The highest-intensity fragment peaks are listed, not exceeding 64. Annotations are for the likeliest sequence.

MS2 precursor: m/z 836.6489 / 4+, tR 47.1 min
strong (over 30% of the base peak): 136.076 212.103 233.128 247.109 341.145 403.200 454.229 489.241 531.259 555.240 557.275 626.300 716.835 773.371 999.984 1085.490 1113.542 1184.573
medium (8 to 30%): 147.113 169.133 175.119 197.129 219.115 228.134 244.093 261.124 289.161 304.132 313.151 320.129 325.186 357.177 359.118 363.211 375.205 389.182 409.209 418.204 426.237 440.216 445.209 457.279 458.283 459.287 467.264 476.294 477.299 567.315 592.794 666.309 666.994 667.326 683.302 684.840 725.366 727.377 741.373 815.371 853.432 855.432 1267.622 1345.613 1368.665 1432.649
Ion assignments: 175.119 (y(1)+); 289.161 (y(2)+); 418.204 (y(3)+); 489.241 (y(4)+); 626.300 (y(5)+); 725.366 (y(6)+); 853.432 (y(7)+); 1113.542 (y(9)+); 557.275 (y(9)++); 1184.573 (y(10)+); 592.794 (y(10)++); 666.309 (y(11)++); 1432.649 (y(12)+); 716.835 (y(12)++); 773.371 (y(13)++); 999.984 (y(17)++); 666.994 (y(17)+++); 247.109 (b(2)+); 304.132 (b(3)+); 403.200 (b(4)+); 531.259 (b(5)+); 727.377 (b(7)+); 855.432 (b(8)+); 1085.490 (b(10)+); 1345.613 (b(12)+); 1267.622 (y(11)-CH4SO+); 1368.665 (y(12)-CH4SO+); 741.373 (y(13)-CH4SO++); 219.115 (a(2)+); 375.205 (a(4)+); 169.133 (internal PV-CO); 197.129 (internal PV); 212.103 (internal PN); 228.134 (internal VQ); 233.128 (internal PY-CO); 244.093 (internal QD); 261.124 (internal PY); 320.129 (internal TM(+15.99)A); 325.186 (internal VQP); 341.145 (internal PNE); 357.177 (internal NEL); 359.118 (internal QDD); 389.182 (internal PYQ); 440.216 (internal PVQD); 454.229 (internal PNEL); 555.240 (internal PVQDD); 567.315 (internal PNELI); 136.076 (immonium Y); 667.326 (y(17)+++ iso1)
Interpretation: M(+15.99)VGVQPVQDDPYPNELITM(+15.99)APYQVHAENR
How sure: firm, 99%
Modified residues: oxidation on M1 and oxidation on M19; Precursor error: +0.5 ppm; Intensity explained: 87%; Bond coverage: 20 of 28; Order not shown by the fragments: M1-V2, P6-V7, P11-Y12, P13-L16, P21-Y22

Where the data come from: Digestion: trypsin. Instrument: Q Exactive (fragmentation by HCD).